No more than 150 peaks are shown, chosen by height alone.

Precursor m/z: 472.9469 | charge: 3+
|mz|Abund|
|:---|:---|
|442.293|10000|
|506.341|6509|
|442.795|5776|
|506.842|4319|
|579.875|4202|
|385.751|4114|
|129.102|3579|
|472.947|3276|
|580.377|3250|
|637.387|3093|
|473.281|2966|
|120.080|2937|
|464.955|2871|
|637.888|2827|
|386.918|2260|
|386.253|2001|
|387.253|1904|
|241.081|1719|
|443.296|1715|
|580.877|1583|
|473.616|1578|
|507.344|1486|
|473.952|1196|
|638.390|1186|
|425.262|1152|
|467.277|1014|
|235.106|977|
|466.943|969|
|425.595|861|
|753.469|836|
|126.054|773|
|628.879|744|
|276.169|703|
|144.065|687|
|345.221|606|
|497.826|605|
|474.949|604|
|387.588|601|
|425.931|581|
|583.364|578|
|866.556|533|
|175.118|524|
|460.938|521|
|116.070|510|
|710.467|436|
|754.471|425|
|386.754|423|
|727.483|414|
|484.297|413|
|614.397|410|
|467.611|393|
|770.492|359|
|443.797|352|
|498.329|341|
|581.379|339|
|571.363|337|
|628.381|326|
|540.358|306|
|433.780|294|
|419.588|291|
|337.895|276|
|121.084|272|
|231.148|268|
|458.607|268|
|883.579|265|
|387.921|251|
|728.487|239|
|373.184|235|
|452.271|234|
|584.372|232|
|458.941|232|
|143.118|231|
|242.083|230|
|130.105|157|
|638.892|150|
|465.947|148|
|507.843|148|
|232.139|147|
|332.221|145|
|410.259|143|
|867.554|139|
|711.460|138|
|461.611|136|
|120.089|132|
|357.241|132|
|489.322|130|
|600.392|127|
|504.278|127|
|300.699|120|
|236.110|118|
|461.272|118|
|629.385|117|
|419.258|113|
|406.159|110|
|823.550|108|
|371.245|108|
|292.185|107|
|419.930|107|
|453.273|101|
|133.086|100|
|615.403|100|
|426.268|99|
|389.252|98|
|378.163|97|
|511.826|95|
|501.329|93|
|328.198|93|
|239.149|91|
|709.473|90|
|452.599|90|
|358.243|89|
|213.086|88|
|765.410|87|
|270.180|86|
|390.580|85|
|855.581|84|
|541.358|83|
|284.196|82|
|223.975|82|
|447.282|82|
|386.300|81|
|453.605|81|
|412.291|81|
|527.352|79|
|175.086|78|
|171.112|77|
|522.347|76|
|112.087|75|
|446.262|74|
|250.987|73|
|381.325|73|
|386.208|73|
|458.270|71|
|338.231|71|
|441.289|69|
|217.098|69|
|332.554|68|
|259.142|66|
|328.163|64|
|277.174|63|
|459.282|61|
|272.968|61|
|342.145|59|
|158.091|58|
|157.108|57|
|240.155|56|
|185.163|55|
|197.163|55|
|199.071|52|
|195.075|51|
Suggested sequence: [Acetyl]-TDFKLGIVRLGR
Probability correct: 0.99
Other possibilities: none in contention
Molecular formula: C64H109N19O17
Calculated monoisotopic mass: 1415.8249 Da
Mass error: -4.2 ppm
Backbone bonds with an ion: 10 of 11
From protein: Zinc finger MYND domain-containing protein 19 (ZMYND19, Q96E35)
Protein positions: 2-13
Protein's organism: Homo sapiens
Interpreted peaks: imm. R-17 = 112.087; a1 = 116.070; imm. F = 120.080; imm. F isotope = 121.084; LG-28 internal = 143.118; b1 = 144.065; y1-18 = 157.108; y1-17 = 158.091; LG internal = 171.112; y1 = 175.118; y2 = 232.139; b2-18 = 241.081; b2-18 isotope = 242.083; GIV internal = 270.180; FK internal = 276.169; FK internal isotope = 277.174; LGI internal = 284.196; y5-17^2+ = 292.185; y5^2+ = 300.699; y3-17 = 328.198; y9^3+ = 337.895; y9^3+ isotope = 338.231; y3 = 345.221; y6^2+ = 357.241; a3 = 378.163; y7^2+ = 385.751; y7^2+ isotope = 386.253; y7^2+ 2nd isotope = 386.754; y10^3+ = 386.918; y10^3+ isotope = 387.253; y10^3+ 2nd isotope = 387.588; y10^3+ 3rd isotope = 387.921; FKL internal = 389.252; b3 = 406.159; KLGI internal = 412.291; y11^3+ = 425.262; y11^3+ isotope = 425.595; y11^3+ 2nd isotope = 425.931; y11^3+ 3rd isotope = 426.268; y8-17^2+ = 433.780; y8^2+ = 442.293; y8^2+ isotope = 442.795; y8^2+ 2nd isotope = 443.296; y8^2+ 3rd isotope = 443.797; prec-18^3+ = 466.943; prec-18^3+ isotope = 467.277; prec-18^3+ 2nd isotope = 467.611; prec^3+ = 472.947; prec^3+ isotope = 473.281; prec^3+ 2nd isotope = 473.616; prec^3+ 3rd isotope = 473.952; y4-17 = 484.297; y9-17^2+ = 497.826; y9-17^2+ isotope = 498.329; DFKL internal = 504.278; y9^2+ = 506.341; y9^2+ isotope = 506.842; y9^2+ 2nd isotope = 507.344; y9^2+ 3rd isotope = 507.843; y10-17^2+ = 571.363; y10^2+ = 579.875; y10^2+ isotope = 580.377; y10^2+ 2nd isotope = 580.877; y10^2+ 3rd isotope = 581.379; y5-17 = 583.364; y5-17 isotope = 584.372; y5 = 600.392; y11-18^2+ = 628.381; y11-17^2+ = 628.879; y11-17^2+ isotope = 629.385; y11^2+ = 637.387; y11^2+ isotope = 637.888; y11^2+ 2nd isotope = 638.390; y11^2+ 3rd isotope = 638.892; y7-17 = 753.469; y7-17 isotope = 754.471; y7 = 770.492; y8-17 = 866.556; y8-17 isotope = 867.554; y8 = 883.579

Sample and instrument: Source species: Homo sapiens. Digestion: trypsin. Acquired with HCD fragmentation.